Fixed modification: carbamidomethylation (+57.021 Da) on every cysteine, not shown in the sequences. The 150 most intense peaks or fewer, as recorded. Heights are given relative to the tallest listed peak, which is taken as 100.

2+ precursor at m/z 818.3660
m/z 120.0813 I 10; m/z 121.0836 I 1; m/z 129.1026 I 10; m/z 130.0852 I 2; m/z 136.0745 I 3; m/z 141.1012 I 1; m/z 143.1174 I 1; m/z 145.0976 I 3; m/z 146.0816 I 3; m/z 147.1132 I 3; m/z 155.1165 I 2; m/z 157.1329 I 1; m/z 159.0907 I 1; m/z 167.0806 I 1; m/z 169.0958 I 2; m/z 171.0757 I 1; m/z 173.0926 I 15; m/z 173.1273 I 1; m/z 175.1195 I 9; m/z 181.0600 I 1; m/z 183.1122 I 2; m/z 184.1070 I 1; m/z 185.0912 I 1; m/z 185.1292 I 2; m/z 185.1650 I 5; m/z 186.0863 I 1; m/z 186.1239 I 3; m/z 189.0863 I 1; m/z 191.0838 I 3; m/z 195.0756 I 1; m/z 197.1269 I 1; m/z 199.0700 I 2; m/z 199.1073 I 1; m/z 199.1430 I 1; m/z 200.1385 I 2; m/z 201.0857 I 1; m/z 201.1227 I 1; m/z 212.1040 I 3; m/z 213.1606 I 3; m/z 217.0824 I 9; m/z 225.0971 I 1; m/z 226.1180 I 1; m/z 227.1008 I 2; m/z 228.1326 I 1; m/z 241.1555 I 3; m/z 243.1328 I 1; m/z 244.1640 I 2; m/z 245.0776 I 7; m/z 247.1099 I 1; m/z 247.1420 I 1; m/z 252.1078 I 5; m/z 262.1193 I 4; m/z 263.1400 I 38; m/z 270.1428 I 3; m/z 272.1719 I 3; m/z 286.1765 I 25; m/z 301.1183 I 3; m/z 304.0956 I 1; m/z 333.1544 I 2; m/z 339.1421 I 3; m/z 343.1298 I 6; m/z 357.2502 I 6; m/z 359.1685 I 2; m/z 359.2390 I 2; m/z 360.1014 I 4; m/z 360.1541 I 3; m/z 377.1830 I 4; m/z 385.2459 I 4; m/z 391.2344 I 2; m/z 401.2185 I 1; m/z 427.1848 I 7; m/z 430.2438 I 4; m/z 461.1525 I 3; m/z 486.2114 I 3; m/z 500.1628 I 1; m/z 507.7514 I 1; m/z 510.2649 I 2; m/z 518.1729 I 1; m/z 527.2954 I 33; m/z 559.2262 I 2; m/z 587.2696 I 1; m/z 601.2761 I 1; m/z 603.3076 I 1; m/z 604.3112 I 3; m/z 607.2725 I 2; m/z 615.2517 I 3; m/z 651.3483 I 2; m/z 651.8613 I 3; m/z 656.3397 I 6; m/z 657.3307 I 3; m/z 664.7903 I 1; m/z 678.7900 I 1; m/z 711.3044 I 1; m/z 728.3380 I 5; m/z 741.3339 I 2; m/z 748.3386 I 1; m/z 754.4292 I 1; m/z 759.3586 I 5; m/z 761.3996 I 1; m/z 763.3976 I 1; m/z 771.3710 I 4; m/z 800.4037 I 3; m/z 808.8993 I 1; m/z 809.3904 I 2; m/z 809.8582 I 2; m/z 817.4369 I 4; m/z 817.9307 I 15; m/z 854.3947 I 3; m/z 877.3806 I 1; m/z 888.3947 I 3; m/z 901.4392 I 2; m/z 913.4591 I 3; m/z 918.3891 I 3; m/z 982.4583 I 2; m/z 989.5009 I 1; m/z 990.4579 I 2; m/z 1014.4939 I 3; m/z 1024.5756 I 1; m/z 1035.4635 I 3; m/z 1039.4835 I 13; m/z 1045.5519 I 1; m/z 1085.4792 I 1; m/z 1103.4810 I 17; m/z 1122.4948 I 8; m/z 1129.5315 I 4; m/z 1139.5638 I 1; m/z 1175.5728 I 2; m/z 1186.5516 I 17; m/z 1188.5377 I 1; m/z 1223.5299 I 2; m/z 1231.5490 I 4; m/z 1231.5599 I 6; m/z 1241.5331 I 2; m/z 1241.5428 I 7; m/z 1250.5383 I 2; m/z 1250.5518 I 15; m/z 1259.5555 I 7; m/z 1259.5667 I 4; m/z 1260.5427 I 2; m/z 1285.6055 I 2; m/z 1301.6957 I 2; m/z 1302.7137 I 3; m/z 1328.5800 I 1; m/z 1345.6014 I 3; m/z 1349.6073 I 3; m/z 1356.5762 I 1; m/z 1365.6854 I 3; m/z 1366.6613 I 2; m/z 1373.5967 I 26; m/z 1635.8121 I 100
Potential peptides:
* DEDTGKIEFSHNPF, probability 99%
Modifications: none
Precursor mass error: -2.3 ppm
Cleavages seen: 11 of 13
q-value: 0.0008
Organism: Streptomyces rimosus
Neutral mass: 1634.717 Da
Cleavage: one end was not made by the enzyme
Order not shown by the fragments: D1-E2, P13-F14
Fragment annotation: 263.1400 y2, 377.1830 y3, 601.2761 y5, 748.3386 y6, 877.3806 y7, 990.4579 y8, 1175.5728 y10, 245.0776 b2, 360.1014 b3, 461.1525 b4, 518.1729 b5, 759.3586 b7, 888.3947 b8, 1035.4635 b9, 1122.4948 b10, 1259.5555 b11, 1373.5967 b12, 359.1685 y3-H2O, 360.1541 y3-NH3, 500.1628 b5-H2O, 741.3339 b7-H2O, 1241.5428 b11-H2O, 1356.5762 b12-NH3, 678.7900 b12-NH3++, 217.0824 a2, 1231.5599 a11, 1345.6014 a12, 809.8582 prec-NH3++, 339.1421 internal SHN, 486.2114 internal FSHN, 120.0813 immonium F, 121.0836 immonium F iso1

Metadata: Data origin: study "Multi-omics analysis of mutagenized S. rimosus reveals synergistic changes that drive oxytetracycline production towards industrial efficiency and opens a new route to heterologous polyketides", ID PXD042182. Sample from Streptomyces rimosus subsp. rimosus. The sample: material: cells. The protease here was trypsin. The mass spectrometer was Q Exactive HF. Fragment peaks have been charge-reduced to 1+ wherever their charge could be determined.